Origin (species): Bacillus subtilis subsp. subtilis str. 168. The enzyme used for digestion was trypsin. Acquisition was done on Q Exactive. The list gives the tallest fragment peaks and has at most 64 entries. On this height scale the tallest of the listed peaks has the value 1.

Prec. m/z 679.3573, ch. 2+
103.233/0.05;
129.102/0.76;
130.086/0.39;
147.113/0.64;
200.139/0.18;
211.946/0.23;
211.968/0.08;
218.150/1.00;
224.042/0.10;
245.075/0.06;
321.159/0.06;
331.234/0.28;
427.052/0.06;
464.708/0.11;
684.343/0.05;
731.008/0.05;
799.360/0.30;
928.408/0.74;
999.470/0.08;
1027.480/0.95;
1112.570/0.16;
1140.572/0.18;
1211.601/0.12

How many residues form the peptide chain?
Residue count: 12.

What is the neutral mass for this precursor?
The neutral mass is 1356.700 Da, from (m/z − 1.00728) × 2.

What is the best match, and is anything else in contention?
ANRENVDEVIAK (0.99)

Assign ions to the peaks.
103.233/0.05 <unknown>;
129.102/0.76 <y1-H2O>;
130.086/0.39 <y1-NH3>;
147.113/0.64 <y1>;
200.139/0.18 <y2-H2O>;
211.946/0.23 <unknown>;
211.968/0.08 <unknown>;
218.150/1.00 <y2>;
224.042/0.10 <unknown>;
245.075/0.06 <internal DE>;
321.159/0.06 <unknown>;
331.234/0.28 <y3>;
427.052/0.06 <unknown>;
464.708/0.11 <b8++>;
684.343/0.05 <b6>;
731.008/0.05 <unknown>;
799.360/0.30 <unknown>;
928.408/0.74 <b8>;
999.470/0.08 <unknown>;
1027.480/0.95 <b9>;
1112.570/0.16 <a10>;
1140.572/0.18 <b10>;
1211.601/0.12 <b11>

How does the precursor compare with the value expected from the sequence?
m/z (calc) = 679.3571; error = +0.2 ppm.